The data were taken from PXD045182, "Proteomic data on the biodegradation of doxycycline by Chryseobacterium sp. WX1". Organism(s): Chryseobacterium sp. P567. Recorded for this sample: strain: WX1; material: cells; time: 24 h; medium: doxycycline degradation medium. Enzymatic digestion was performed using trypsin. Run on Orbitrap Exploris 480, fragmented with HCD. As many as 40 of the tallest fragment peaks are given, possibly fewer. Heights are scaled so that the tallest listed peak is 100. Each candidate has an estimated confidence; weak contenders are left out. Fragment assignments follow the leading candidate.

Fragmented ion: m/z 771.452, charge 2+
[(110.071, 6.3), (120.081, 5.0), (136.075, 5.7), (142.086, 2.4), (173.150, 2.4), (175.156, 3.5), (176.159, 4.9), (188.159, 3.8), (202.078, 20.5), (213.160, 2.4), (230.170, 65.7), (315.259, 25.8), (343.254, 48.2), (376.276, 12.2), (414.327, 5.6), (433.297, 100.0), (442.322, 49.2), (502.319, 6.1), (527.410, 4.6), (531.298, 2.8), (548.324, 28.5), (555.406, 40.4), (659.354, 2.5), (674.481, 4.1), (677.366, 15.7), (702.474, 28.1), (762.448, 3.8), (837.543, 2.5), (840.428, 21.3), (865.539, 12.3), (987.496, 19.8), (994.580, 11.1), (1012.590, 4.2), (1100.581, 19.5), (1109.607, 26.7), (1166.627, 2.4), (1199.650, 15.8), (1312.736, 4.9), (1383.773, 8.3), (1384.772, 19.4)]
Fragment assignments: 376.28 y1, 433.30 y2, 548.32 y3, 677.37 y4, 840.43 y5, 987.50 y6, 1100.58 y7, 1199.65 y8, 343.25 b1, 442.32 b2, 555.41 b3, 702.47 b4, 865.54 b5, 994.58 b6, 1109.61 b7, 1166.63 b8, 531.30 y3-NH3, 659.35 y4-H2O, 315.26 a1, 414.33 a2, 527.41 a3, 674.48 a4, 837.54 a5, 762.45 precursor-H2O++, 213.16 internal-VL, 120.08 immonium F, 136.08 immonium Y, 230.17 intact tag
Match: [TMT6plex]-IVLFYEN[Deamidated]GK[TMT6plex], probability 0.50; else [TMT6plex]-IVIFYEN[Deamidated]GK[TMT6plex], probability 0.50
These differ only by I and L, which have the same mass.